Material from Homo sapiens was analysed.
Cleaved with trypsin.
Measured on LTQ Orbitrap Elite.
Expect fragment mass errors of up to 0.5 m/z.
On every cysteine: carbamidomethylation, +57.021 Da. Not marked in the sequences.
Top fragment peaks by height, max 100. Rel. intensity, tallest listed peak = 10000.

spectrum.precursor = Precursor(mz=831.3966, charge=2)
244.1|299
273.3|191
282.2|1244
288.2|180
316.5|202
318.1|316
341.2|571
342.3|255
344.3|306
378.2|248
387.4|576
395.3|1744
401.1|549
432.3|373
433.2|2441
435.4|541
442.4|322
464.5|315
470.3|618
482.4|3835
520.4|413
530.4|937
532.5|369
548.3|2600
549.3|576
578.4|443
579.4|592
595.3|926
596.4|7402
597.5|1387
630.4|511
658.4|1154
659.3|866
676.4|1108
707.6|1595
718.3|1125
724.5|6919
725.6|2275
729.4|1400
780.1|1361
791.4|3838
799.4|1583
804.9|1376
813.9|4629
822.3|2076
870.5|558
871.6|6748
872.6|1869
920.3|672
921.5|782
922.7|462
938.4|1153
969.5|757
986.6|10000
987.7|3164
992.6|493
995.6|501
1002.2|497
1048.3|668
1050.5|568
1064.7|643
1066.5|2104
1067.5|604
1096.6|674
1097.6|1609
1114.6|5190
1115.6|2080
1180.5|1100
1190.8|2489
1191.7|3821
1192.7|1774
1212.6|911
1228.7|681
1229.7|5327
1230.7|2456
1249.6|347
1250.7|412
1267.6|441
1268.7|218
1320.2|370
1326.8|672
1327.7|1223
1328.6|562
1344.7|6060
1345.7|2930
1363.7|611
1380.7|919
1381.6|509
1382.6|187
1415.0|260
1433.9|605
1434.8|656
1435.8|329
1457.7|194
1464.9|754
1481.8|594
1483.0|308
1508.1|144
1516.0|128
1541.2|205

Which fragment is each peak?
* 282.2 = y2
* 395.3 = y3
* 482.4 = y4
* 596.4 = y5
* 724.5 = y6
* 871.6 = y7
* 986.6 = y8
* 1114.6 = y9
* 1229.7 = y10
* 1344.7 = y11
* 1457.7 = y12
* 729.4 = y12(2+)
* 318.1 = b3
* 433.2 = b4
* 548.3 = b5
* 676.4 = b6
* 791.4 = b7
* 938.4 = b8
* 1066.5 = b9
* 1180.5 = b10
* 1267.6 = b11
* 1380.7 = b12
* 1481.8 = b13
* 378.2 = y3-NH3
* 578.4 = y5-H2O
* 579.4 = y5-NH3
* 969.5 = y8-NH3
* 1096.6 = y9-H2O
* 1097.6 = y9-NH3
* 1212.6 = y10-NH3
* 1327.7 = y11-NH3
* 658.4 = b6-H2O
* 921.5 = b8-NH3
* 1249.6 = b11-H2O
* 1363.7 = b12-NH3
* 520.4 = a5
* 822.3 = precursor-H2O(2+)
* 549.3 = b5 M+1
* 597.5 = y5 M+1
* 725.6 = y6 M+1
* 872.6 = y7 M+1
* 922.7 = b8-NH3 M+1
* 987.7 = y8 M+1
* 1067.5 = b9 M+1
* 1115.6 = y9 M+1
* 1230.7 = y10 M+1
* 1268.7 = b11 M+1
* 1328.6 = y11-NH3 M+1
* 1345.7 = y11 M+1
* 1381.6 = b12 M+1
* 1483.0 = b13 M+1

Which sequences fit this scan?
FGIDDQDFQNSLTR[+6.0201]
Match probability: 99%

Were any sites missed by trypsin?
No site was missed.